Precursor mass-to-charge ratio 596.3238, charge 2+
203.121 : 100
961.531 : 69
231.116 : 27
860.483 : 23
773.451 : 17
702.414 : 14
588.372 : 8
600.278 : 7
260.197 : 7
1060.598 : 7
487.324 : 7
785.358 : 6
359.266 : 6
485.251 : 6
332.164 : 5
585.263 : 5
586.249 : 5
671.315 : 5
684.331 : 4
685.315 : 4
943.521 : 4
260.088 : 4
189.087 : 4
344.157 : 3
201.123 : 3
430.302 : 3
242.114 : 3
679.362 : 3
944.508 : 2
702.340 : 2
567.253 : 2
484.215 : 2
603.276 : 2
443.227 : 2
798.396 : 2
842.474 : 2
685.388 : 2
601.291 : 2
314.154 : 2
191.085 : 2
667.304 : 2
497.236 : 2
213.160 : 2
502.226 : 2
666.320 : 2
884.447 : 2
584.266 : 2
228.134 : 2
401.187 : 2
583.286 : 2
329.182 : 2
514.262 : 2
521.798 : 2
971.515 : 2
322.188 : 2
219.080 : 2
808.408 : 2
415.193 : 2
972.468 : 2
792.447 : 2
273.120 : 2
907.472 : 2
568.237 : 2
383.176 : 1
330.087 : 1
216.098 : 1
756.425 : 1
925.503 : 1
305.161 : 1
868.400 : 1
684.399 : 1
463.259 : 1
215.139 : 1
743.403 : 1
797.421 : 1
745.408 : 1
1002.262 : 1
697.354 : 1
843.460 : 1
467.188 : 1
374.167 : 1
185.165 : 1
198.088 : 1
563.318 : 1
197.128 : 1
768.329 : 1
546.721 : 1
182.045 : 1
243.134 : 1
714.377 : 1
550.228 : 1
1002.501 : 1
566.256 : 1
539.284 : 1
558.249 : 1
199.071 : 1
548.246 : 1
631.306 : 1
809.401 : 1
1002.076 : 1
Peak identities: 185.165 VL-CO internal; 189.087 TS internal; 198.088 NT-H2O internal; 201.123 VT internal; 203.121 a2; 213.160 VL internal; 216.098 NT internal; 228.134 GAV internal; 231.116 b2; 260.197 y2; 273.120 SAN internal; 314.154 b3-H2O; 329.182 TGAV internal; 332.164 b3; 344.157 ANTG internal; 359.266 y3; 374.167 TSAN internal; 401.187 b4-H2O; 430.302 y4; 487.324 y5; 521.798 y11-H2O(2+); 588.372 y6; 684.399 y7-H2O; 685.388 y7-NH3; 702.414 y7; 756.425 y8-NH3; 773.451 y8; 842.474 y9-H2O; 843.460 y9-NH3; 860.483 y9; 943.521 y10-H2O; 944.508 y10-NH3; 961.531 y10; 1060.598 y11
What it could be:
1. MVTSANTGAVLK, 0.99
Modifications: none
Chemical formula: C50H90N14O17S
Calculated monoisotopic mass: 1190.6329 Da
Error: +0.1 ppm
Explained intensity: 71%
Backbone bonds with an ion: 10 of 11
Taxon: Chlorobaculum tepidum
Precursor neutral mass: 1190.633 Da

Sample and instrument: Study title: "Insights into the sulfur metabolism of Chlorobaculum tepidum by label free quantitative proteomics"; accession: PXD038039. Sample: Chlorobaculum tepidum TLS. Recorded for this sample: material: whole cell lysate; time: 40 hours post incubation. Cleavage enzyme: trypsin. Note that fragmentation was by HCD.